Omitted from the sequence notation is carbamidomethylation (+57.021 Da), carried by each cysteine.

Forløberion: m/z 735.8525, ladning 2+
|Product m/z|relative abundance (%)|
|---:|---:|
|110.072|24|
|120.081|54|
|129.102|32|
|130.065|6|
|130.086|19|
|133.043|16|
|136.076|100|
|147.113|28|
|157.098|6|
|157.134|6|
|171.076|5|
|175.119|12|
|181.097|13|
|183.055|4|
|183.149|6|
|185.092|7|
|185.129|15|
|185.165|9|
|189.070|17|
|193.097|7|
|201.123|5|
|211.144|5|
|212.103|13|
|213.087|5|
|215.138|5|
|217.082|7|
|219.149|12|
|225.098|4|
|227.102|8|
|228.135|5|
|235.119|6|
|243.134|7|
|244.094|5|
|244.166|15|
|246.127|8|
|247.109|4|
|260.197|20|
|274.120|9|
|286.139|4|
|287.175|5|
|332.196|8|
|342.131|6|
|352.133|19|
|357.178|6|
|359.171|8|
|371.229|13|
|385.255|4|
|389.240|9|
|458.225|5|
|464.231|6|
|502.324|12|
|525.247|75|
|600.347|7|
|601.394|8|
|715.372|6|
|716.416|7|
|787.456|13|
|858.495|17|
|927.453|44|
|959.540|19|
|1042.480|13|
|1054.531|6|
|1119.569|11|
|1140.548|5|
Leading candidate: MGYCTAADVIELK (confident)
PTMs: only the fixed ones | Chemical formula: C63H103N15O21S2 | Mass error: +0.7 ppm | Backbone bonds with an ion: 11 of 12 | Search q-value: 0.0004 | Precursor neutral mass: 1469.690 Da | Order taken from the database: M1-G2
Fragment ions: {"y1": 147.113, "y2": 260.197, "y3": 389.240, "y4": 502.324, "y5": 601.394, "y6": 716.416, "y7": 787.456, "y8": 858.495, "y9": 959.540, "y10": 1119.569, "b2": 189.070, "b3": 352.133, "y1-H2O": 129.102, "y1-NH3": 130.086, "y3-H2O": 371.229, "ADV internal": 286.139, "AADV internal": 357.178, "C(cam) immonium": 133.043, "Y immonium": 136.076}

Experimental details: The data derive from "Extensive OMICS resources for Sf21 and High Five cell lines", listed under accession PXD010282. Species in the dataset: Spodoptera frugiperda and Trichoplusia ni. Sample details: strain: Sf21; material: cells; extract: tryptic peptides, high pH reversed-phase prefractionated; method: MaxQuant Andromeda peak list, HCD FTMS. The proteins underwent trypsin digestion. Note that fragments of known charge are reported as if singly charged.